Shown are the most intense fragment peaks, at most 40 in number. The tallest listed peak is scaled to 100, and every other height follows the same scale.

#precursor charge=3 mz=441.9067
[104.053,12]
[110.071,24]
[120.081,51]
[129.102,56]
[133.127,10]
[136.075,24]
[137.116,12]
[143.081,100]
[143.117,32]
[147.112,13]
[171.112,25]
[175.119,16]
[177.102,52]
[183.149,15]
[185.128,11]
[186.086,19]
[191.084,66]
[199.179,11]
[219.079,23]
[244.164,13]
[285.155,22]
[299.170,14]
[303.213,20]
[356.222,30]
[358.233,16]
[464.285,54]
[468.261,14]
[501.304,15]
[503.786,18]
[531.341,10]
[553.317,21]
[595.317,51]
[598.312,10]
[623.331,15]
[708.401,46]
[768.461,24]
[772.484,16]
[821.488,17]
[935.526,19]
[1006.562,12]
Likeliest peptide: SMVANLLYEKR
Confidence: 99%
Molecular formula: C58H98N16O17S
Calculated monoisotopic mass: 1322.7017 Da
Share of listed intensity explained: 37%
Protein: Proteasome subunit beta type-3 (PSMB3, P49720)
Residues: 89-99
Species: Homo sapiens
Measured neutral mass: 1322.698 Da
Order taken from the database: S1-M2, Y8-E9
Peak assignments: {"y1 +R": 175.119, "y2 +K": 303.213, "y4 +YE": 595.317, "y5 +L": 708.401, "y6 +L": 821.488, "y7 +N": 935.526, "y8 +A": 1006.562, "y8²⁺": 503.786, "y9²⁺ +V": 553.317, "b2 +SM": 219.079, "a2": 191.084, "int(VAN)": 285.155, "int(ANL)": 299.170, "immonium M": 104.053, "immonium Y": 136.075}

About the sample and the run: The sample was taken from Homo sapiens. Sample details: extract: whole proteome; method: triplex SILAC (light/medium/heavy), basic reversed-phase fractionation, Q Exactive; silac mix: light lenalidomide 1 uM, medium lenalidomide 10 uM, heavy DMSO; fraction: 13. The experiment used HCD for fragmentation.